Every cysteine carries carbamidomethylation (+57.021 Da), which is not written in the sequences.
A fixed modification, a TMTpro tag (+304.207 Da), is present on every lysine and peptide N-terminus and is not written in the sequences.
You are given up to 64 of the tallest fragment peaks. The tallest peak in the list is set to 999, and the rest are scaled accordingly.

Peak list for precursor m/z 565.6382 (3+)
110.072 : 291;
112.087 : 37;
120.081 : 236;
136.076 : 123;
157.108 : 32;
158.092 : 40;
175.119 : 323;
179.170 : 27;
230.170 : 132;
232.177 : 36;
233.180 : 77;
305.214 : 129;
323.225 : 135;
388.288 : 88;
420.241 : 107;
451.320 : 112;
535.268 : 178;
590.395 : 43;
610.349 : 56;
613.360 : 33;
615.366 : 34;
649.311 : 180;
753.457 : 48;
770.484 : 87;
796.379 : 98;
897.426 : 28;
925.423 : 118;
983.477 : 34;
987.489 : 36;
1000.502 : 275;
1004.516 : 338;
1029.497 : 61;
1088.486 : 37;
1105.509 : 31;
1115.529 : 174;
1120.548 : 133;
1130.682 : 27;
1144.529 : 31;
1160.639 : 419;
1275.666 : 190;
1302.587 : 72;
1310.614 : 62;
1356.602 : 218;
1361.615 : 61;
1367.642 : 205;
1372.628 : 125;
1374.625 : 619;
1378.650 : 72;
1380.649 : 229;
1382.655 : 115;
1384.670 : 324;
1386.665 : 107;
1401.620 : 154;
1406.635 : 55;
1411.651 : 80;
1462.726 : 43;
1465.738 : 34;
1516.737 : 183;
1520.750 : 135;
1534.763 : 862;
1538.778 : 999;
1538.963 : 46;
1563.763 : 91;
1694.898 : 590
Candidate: DDGGFEYKR
Reliability: confident
Mods: only the fixed ones
Explained intensity: 30%
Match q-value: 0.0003
Source protein: Coatomer subunit gamma (COPG2, A0A9F5N669)
Position in protein: 410-418
Order not fixed by the main ion series: none
Fragment ions: 112.087 -> immonium R-NH3, 120.081 -> immonium F, 136.076 -> immonium Y, 157.108 -> y1-H2O, 158.092 -> y1-NH3, 175.119 -> y1, 305.214 -> tag ion, 420.241 -> b1, 535.268 -> b2, 590.395 -> y2-NH3, 649.311 -> b4, 753.457 -> y3-NH3, 770.484 -> y3, 796.379 -> b5, 897.426 -> a6, 925.423 -> b6, 1088.486 -> b7, 1160.639 -> y7, 1275.666 -> y8, 1694.898 -> precursor

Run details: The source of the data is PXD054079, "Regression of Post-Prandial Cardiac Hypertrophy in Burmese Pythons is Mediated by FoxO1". Sample: Python bivittatus. Experimental condition: material: heart ventricle tissue; mixed: pooled feeding timepoints (TMT multiplex). Digestion of the proteins employed trypsin. Measured on Q Exactive HF-X. These are deconvoluted peaks, so an ion of higher charge, the precursor included, can appear at its 1+ m/z.